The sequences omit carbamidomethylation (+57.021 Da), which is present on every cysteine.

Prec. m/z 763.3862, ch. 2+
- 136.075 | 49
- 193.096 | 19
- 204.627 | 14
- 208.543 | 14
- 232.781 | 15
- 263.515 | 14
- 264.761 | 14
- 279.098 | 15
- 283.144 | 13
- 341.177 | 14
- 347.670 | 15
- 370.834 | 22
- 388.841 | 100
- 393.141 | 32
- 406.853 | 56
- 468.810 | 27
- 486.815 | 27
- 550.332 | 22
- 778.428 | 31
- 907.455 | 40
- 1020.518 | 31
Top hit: YDNLLNNEYLVR (90%)
Error: +0.4 ppm | Share of listed intensity explained: 27% | Bonds covered: 4 of 11 | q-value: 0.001
Annotated peaks:
m/z 136.075: imm(Y)
m/z 279.098: b_2
m/z 393.141: b_3
m/z 550.332: y_4
m/z 907.455: y_7

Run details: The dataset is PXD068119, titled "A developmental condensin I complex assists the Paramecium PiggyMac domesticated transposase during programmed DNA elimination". The sample is from Paramecium tetraurelia. Peptides were produced with trypsin as the protease. MS instrument: timsTOF Pro 2.